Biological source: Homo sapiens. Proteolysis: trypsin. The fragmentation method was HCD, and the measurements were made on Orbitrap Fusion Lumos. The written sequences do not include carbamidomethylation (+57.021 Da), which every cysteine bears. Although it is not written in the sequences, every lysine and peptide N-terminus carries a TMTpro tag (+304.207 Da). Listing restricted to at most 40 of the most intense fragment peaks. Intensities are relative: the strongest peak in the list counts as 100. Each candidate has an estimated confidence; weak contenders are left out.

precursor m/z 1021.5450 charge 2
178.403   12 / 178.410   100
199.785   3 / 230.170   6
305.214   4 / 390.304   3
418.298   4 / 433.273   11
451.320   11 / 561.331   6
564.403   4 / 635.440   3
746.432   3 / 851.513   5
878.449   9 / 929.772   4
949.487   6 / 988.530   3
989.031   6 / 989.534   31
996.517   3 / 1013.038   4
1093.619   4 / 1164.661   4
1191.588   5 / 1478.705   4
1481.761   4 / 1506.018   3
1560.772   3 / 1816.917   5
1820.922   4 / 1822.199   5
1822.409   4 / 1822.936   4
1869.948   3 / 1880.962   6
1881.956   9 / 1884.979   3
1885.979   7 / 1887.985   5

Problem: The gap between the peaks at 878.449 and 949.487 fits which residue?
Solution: A gap of 71.038 fits alanine (A), residue mass 71.037.

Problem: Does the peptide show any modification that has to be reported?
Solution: The answer is no.

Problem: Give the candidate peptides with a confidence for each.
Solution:
- QQWMANQSEALK: 90%

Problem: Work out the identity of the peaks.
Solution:
m/z 451.32: y1
m/z 433.27: b1
m/z 878.45: b4
m/z 561.33: b2
m/z 949.49: b5
m/z 851.51: y5
m/z 1191.59: b7
m/z 305.21: intact tag
m/z 564.40: y2
m/z 1093.62: y7
m/z 1164.66: y8
m/z 1478.71: b10
m/z 1481.76: y10
m/z 1013.04: prec-17^2+
m/z 635.44: y3

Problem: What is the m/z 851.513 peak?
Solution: What appears at m/z 851.513 is y5, namely the last 5 residues (SEALK), charge 1+.

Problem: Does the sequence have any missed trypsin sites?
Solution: Count: 0.

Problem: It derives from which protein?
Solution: Probable E3 ubiquitin-protein ligase IRF2BPL (IRF2BPL, Q9H1B7), residues 567 to 578.

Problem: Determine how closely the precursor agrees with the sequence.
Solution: The theoretical value, m/z 1021.5529, yields a relative error of -7.7 ppm.